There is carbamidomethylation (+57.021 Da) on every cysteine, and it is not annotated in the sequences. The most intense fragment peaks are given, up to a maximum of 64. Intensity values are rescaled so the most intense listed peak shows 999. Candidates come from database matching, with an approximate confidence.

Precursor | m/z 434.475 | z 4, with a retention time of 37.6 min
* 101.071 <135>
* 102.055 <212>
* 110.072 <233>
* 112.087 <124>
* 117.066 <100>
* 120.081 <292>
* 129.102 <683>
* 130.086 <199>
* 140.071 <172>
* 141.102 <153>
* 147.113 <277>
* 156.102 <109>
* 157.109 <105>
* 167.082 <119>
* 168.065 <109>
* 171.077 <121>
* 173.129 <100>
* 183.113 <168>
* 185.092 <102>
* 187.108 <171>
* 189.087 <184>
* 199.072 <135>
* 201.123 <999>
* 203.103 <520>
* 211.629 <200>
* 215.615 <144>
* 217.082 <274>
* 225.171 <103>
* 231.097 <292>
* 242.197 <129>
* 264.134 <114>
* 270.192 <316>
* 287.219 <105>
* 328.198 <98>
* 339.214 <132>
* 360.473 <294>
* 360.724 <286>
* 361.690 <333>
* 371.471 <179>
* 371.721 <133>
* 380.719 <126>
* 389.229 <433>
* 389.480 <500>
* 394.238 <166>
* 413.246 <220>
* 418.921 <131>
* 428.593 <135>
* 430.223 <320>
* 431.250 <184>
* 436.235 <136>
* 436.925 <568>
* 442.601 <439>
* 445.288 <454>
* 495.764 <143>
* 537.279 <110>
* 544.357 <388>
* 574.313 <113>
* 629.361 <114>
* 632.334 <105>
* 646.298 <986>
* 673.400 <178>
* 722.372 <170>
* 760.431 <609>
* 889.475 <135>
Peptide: RLCTDVTESEVARAK
Probability: 99%
Elemental formula: C70H123N23O26S | Explained intensity: 43% | Backbone bonds with an ion: 10 of 14 | Organism: Mus musculus | Measured neutral mass: 1733.871 Da | Order not shown by the fragments: R1-L2, T4-D5, A12-A14
Assigned peaks: imm E (102.055); imm R-NH3 (112.087); y1-H2O (129.102); y1-NH3 (130.086); y1 (147.113); y2-NH3 (201.123); b3++ (215.615); a2 (242.197); b2 (270.192); y6-H2O++ (328.198); y7++ (380.719); b3 (430.223); y8-H2O++ (436.235); y4 (445.288); y9++ (495.764); y5 (544.357); b5 (646.298); y6 (673.400); y7 (760.431); y8 (889.475)

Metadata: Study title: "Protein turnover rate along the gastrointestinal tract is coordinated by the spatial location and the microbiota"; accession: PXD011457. Sample organism: Mus musculus. The study measures protein turnover and expression of intestinal epithelial cell proteins in mice by in vivo stable isotope labelling over time. Five intestinal segments are compared, and germ-free mice are compared with conventionally raised mice. Experimental condition: fraction: SAX fraction pH 11. The sample was digested using trypsin. These are HCD spectra.